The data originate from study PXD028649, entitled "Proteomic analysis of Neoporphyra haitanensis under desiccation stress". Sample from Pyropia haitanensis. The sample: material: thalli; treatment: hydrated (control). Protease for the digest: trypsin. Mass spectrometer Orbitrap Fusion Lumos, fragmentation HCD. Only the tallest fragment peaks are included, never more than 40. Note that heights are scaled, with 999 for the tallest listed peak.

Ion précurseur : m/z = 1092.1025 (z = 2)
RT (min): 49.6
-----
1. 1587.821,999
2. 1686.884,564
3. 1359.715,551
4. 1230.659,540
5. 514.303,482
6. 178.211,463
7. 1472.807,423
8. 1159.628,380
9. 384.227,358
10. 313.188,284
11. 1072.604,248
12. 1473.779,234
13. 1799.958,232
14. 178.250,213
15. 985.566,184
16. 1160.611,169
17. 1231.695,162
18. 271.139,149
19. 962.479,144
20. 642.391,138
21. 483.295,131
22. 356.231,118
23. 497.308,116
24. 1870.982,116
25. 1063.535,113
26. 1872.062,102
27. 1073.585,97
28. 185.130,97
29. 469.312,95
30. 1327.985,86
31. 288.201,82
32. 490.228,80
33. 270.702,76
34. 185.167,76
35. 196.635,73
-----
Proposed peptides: {"IAQALVDLEASSTELKPELR": "99%"}
Chemical formula: C95H163N25O33 | Explained intensity: 74% | Cleavages seen: 14 of 19 | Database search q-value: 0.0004 | Protein: Uncharacterized protein (I4F81_004305, A0ACC3BVF8) | Position in protein: 23-42 | Precursor neutral mass: 2182.190 Da | Order taken from the database: I1-A2, T13-L15, P17-E18, L19-R20
Identified fragments: 185.130 -> b2; 271.139 -> internal-AQA; 288.201 -> y2; 313.188 -> b3; 356.231 -> a4; 384.227 -> b4; 469.312 -> a5; 497.308 -> b5; 514.303 -> y4; 642.391 -> y5; 985.566 -> y8; 1072.604 -> y9; 1159.628 -> y10; 1230.659 -> y11; 1359.715 -> y12; 1472.807 -> y13; 1587.821 -> y14; 1686.884 -> y15; 1799.958 -> y16; 1870.982 -> y17